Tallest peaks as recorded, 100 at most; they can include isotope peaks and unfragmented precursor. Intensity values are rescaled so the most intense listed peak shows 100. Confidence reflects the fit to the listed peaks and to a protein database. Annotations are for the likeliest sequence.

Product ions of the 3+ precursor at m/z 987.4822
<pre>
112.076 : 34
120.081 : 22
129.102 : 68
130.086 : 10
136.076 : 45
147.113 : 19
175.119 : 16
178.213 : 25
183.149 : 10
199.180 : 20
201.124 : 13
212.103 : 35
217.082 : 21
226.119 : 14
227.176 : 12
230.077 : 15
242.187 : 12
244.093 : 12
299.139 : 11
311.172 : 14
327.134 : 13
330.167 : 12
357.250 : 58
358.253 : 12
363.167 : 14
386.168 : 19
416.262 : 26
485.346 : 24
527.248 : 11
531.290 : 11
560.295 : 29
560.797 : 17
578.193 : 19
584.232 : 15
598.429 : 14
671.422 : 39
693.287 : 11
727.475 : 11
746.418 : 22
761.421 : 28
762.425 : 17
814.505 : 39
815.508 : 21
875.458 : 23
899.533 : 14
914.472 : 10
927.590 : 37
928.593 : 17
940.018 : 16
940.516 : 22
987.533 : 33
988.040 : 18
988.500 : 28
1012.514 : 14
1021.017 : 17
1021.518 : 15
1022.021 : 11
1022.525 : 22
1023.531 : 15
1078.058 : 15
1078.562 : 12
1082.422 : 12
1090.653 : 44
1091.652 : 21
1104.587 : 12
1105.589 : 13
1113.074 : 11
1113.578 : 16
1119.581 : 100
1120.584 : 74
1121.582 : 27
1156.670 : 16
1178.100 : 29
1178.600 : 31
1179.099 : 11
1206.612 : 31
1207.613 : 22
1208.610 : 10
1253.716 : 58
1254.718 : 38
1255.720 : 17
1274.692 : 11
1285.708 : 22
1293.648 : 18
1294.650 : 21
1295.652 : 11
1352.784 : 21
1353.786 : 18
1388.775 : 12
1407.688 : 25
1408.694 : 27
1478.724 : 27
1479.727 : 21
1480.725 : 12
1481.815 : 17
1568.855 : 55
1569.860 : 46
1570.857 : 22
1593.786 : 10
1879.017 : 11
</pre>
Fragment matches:
y1-H2O+: 129.102
y1-NH3+: 130.086
imm Y: 136.076
y1+: 147.113
b2+: 230.077
y2-H2O+: 242.187
int. PNV: 311.172
int. LSE: 330.167
y3+: 357.250
y3+ isotope: 358.253
y4+: 485.346
int. YYLS: 527.248
y5+: 598.429
y6+: 727.475
y7+: 814.505
y7+ isotope: 815.508
y8+: 927.590
y8+ isotope: 928.593
y16++: 940.018
y16++ isotope: 940.516
y9+: 1090.653
y9+ isotope: 1091.652
y10+: 1253.716
y10+ isotope: 1254.718
y10+ 2nd isotope: 1255.720
y11+: 1352.784
y11+ isotope: 1353.786
prec++: 1480.725
y12+: 1481.815
y13+: 1568.855
y13+ isotope: 1569.860
y13+ 2nd isotope: 1570.857
y16+: 1879.017
Likeliest peptide: NDKWT[+79.9663]GWNPNVSEVYYLSELKPIK - near certain
Modifications: phosphorylation on T5; Calculated monoisotopic mass: 2959.4157 Da; Mass error: +3.1 ppm; Intensity explained: 38%; Bonds covered: 14 of 23; Observed mass: 2959.425 Da

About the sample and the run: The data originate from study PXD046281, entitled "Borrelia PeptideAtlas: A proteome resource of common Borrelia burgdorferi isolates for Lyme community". Derived from Borreliella burgdorferi. Sample details: run type: fraction series; strain: B31-5A4; extract: total proteome, high pH reversed-phase fractionation; fraction: fraction 10.